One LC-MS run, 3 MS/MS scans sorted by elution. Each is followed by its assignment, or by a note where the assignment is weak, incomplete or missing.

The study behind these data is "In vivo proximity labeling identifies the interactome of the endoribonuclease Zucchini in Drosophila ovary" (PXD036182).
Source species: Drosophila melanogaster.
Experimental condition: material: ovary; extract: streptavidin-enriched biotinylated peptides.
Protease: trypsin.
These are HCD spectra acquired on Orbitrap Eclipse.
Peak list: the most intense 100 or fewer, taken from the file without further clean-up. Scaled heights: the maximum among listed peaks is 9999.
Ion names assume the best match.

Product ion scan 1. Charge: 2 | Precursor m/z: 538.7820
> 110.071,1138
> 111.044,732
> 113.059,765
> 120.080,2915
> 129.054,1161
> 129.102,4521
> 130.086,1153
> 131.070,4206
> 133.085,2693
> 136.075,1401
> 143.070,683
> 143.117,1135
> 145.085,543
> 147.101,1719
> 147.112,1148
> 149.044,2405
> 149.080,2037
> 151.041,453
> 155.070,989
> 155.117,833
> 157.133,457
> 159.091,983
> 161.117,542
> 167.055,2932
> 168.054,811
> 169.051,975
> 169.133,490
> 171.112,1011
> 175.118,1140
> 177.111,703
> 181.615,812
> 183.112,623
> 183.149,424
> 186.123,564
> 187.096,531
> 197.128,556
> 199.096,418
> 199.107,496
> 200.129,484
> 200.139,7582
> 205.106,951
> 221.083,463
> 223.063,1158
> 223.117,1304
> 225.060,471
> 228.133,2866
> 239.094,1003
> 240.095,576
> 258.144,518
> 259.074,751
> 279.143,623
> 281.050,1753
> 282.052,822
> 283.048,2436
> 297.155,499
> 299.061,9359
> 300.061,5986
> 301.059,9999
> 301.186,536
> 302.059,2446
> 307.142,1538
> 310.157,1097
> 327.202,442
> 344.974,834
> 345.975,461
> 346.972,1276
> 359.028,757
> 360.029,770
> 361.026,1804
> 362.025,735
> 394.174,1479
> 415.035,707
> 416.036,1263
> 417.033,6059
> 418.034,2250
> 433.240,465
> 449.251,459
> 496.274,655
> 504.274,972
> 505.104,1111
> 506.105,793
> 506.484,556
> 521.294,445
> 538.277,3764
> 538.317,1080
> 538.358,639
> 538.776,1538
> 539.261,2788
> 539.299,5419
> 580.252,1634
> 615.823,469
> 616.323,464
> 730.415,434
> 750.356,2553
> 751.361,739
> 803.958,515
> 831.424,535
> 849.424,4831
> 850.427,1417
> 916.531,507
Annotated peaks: [(147.112, "y1 +K"), (307.142, "y2 +C[+57.0215]"), (394.174, "y3 +S"), (580.252, "y4 +W"), (750.356, "y6 +GI"), (849.424, "y7 +V"), (228.133, "b2 +[+57.0215]-AV"), (327.202, "b3 +V"), (129.102, "y1-H2O"), (130.086, "y1-NH3"), (200.139, "a2"), (538.776, "prec^2+"), (159.091, "imm. W"), (751.361, "y6 M+1"), (850.427, "y7 M+1")]
Peptide: [+57.0215]-AVVGIWSC[+57.0215]K (prob. 70%)

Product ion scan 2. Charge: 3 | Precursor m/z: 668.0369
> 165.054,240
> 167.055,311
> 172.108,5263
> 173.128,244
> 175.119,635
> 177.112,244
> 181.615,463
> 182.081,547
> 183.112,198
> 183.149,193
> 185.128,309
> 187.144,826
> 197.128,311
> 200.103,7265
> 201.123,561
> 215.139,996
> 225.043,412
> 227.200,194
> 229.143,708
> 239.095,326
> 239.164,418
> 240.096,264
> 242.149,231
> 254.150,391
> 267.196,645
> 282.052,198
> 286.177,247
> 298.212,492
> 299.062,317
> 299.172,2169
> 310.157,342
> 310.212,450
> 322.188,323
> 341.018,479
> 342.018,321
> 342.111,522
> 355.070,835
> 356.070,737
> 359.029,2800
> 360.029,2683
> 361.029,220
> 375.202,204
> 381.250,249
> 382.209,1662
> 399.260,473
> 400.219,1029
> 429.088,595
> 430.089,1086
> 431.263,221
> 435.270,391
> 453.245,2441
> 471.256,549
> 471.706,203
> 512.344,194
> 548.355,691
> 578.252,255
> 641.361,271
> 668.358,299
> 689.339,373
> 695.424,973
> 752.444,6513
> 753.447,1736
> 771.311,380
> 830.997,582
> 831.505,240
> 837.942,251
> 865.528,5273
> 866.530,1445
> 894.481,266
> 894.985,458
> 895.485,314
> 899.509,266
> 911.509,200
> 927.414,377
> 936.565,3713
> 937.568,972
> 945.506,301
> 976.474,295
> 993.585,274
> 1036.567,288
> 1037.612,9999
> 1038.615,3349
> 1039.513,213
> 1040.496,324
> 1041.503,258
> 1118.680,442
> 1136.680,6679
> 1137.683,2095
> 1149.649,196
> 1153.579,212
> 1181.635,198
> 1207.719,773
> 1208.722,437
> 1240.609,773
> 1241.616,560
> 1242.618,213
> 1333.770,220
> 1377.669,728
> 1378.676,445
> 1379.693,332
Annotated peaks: [(182.081, "y1 +Y"), (342.111, "y2 +C[+57.0215]"), (771.311, "y6"), (927.414, "y7 +R"), (1040.496, "y8 +L"), (1153.579, "y9 +L"), (1240.609, "y10 +S"), (1377.669, "y11 +H"), (689.339, "y11^2+"), (837.942, "y14^2+ +ALI"), (894.481, "y15^2+ +L"), (215.139, "b2 +LT"), (399.260, "b4 +LA"), (512.344, "b5 +L"), (830.997, "b15^2+"), (197.128, "b2-H2O"), (310.212, "b3-H2O"), (381.250, "b4-H2O"), (187.144, "a2"), (831.505, "b15^2+ M+1"), (894.985, "y15^2+ M+1"), (895.485, "y15^2+ M+2"), (1041.503, "y8 M+1"), (1241.616, "y10 M+1"), (1242.618, "y10 M+2"), (1378.676, "y11 M+1")]
Peptide: LTLALIHSLLRPFGQC[+57.0215]Y (prob. 90%)
Molecular formula: C93H148N24O23S
Cleavage: one end was not made by the enzyme

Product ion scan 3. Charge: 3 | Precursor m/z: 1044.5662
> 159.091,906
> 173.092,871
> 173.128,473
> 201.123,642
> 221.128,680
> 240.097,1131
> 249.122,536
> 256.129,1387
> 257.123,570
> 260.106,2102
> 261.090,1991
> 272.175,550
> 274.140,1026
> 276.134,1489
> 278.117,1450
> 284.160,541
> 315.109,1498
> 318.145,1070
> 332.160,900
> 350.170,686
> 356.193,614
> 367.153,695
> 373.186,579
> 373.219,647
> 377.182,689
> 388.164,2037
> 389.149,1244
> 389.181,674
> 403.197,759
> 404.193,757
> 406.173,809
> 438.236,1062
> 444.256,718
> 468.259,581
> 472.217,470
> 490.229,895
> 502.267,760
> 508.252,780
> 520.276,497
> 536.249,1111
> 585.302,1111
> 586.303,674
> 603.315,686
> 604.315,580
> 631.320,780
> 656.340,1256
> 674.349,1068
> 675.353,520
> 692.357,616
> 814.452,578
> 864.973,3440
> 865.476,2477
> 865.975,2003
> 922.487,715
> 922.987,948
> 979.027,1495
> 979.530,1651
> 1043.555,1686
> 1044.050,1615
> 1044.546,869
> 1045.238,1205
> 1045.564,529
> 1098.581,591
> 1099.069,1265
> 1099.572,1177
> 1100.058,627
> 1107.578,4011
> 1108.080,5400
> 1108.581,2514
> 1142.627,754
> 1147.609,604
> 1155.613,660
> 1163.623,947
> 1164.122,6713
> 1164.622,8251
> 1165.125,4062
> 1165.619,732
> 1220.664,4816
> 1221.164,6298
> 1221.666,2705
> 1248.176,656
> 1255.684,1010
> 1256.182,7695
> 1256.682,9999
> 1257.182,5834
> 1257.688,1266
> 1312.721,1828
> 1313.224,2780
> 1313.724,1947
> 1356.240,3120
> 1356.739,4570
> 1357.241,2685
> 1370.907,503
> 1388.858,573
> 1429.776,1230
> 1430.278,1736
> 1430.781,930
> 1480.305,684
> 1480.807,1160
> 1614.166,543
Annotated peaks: [(373.219, "y3 +PTR"), (444.256, "y4 +A"), (1142.627, "y10"), (814.452, "y14^2+"), (864.973, "y15^2+ +T"), (922.487, "y16^2+ +D"), (979.027, "y17^2+ +I"), (1107.578, "y19^2+ +QQ[+0.9840]"), (1164.122, "y20^2+ +L"), (1220.664, "y21^2+ +I"), (1256.182, "y22^2+ +A"), (1312.721, "y23^2+ +I"), (1356.240, "y24^2+ +S"), (1429.776, "y25^2+ +F"), (1480.305, "y26^2+ +T"), (173.092, "b2 +TA"), (274.140, "b3 +T"), (692.357, "b7"), (356.193, "y3-NH3"), (1098.581, "y19-H2O^2+"), (1099.069, "y19-NH3^2+"), (1155.613, "y20-NH3^2+"), (256.129, "b3-H2O"), (403.197, "b4-H2O"), (490.229, "b5-H2O"), (603.315, "b6-H2O"), (674.349, "b7-H2O"), (173.128, "internal SI-CO"), (201.123, "internal SI"), (221.128, "internal TF-CO"), (249.122, "internal TF"), (675.353, "b7-H2O M+1"), (865.476, "y15^2+ M+1"), (865.975, "y15^2+ M+2"), (922.987, "y16^2+ M+1"), (979.530, "y17^2+ M+1"), (1099.572, "y19-NH3^2+ M+1"), (1108.080, "y19^2+ M+1"), (1108.581, "y19^2+ M+2"), (1164.622, "y20^2+ M+1"), (1165.125, "y20^2+ M+2"), (1165.619, "y20^2+ M+3"), (1221.164, "y21^2+ M+1"), (1221.666, "y21^2+ M+2"), (1256.682, "y22^2+ M+1"), (1257.182, "y22^2+ M+2"), (1257.688, "y22^2+ M+3"), (1313.224, "y23^2+ M+1"), (1313.724, "y23^2+ M+2"), (1356.739, "y24^2+ M+1"), (1357.241, "y24^2+ M+2"), (1430.278, "y25^2+ M+1"), (1430.781, "y25^2+ M+2"), (1480.807, "y26^2+ M+1")]
Peptide: TATFSIAILQQ[+0.9840]IDTSIREC[+57.0215]QALILAPTR (prob. 50%) or TATFSIAILQ[+0.9840]QIDTSIREC[+57.0215]QALILAPTR (prob. 45%)